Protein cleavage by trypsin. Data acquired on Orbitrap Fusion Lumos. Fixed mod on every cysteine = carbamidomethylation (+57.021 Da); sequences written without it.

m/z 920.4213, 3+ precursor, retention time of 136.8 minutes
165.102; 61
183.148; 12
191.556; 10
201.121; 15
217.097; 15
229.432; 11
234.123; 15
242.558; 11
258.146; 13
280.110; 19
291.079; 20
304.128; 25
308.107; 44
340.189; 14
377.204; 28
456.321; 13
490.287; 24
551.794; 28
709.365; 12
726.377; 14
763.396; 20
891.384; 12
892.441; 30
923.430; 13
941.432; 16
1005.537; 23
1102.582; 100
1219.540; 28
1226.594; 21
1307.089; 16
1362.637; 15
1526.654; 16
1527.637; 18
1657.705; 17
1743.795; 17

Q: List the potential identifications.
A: FCSINSGLHSYMEMPLECILTEK (99%)

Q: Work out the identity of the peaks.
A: internal SI 201.12 | y2-H2O 258.15 | a2 280.11 | b2 308.11 | internal PLE 340.19 | y3 377.20 | y4 490.29 | y9 2+ 551.79 | y6 763.40 | y7 892.44 | y8 1005.54 | y9 1102.58 | y21 2+ 1226.59 | b22 2+ 1307.09 | y11 1362.64 | b13 1526.65 | b14 1657.71 | y14 1743.80